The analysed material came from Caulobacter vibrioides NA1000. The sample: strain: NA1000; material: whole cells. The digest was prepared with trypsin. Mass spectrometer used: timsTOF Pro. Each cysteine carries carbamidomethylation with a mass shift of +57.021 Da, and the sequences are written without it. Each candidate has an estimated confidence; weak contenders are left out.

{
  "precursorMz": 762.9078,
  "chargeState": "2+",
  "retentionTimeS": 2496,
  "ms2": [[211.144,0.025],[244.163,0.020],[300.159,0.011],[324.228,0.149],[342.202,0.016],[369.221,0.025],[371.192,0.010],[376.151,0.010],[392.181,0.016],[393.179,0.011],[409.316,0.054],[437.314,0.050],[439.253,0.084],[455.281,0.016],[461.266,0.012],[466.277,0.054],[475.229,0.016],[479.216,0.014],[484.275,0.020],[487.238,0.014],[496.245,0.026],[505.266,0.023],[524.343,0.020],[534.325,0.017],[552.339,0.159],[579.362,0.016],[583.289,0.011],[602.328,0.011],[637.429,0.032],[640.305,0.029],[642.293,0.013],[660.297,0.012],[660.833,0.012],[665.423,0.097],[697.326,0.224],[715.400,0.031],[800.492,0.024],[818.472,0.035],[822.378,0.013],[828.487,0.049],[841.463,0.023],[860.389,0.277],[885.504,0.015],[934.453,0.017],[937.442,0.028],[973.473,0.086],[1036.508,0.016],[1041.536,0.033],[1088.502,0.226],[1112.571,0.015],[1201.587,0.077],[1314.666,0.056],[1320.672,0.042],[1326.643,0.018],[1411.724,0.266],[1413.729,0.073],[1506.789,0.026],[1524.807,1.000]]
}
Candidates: {"LPLIDLYGGSYGTR": "almost certain"}
Precursor mass error: +1.7 ppm
Intensity explained: 83%
Backbone bonds with an ion: 9 of 13
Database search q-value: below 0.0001
Protein: Proline iminopeptidase (CCNA_00357, A0A0H3C4C7)
Residues: 189-202
Precursor neutral mass: 1523.801 Da
Stretches of unproven order: S10-R14
Peak assignments: b2 211.14; b3 324.23; int(LID) 342.20; int(DLY) 392.18; a4 409.32; b4 437.31; int(PLID) 439.25; y9 2+ 487.24; int(IDLY) 505.27; a5 524.34; b5-H2O 534.33; b5 552.34; y5 583.29; a6 637.43; y6 640.31; b6 665.42; y7 697.33; int(PLIDLY) 715.40; a7 800.49; b7 828.49; y8 860.39; b8 885.50; y9 973.47; y10 1088.50; y11 1201.59; y12 1314.67; y13 1411.72; p 1524.81
Another precursor seems to contribute: LADIAAEFDLPPPR (2+), giving y4 466.28; b5 484.28; y5 579.36; y9 1041.54; y10 1112.57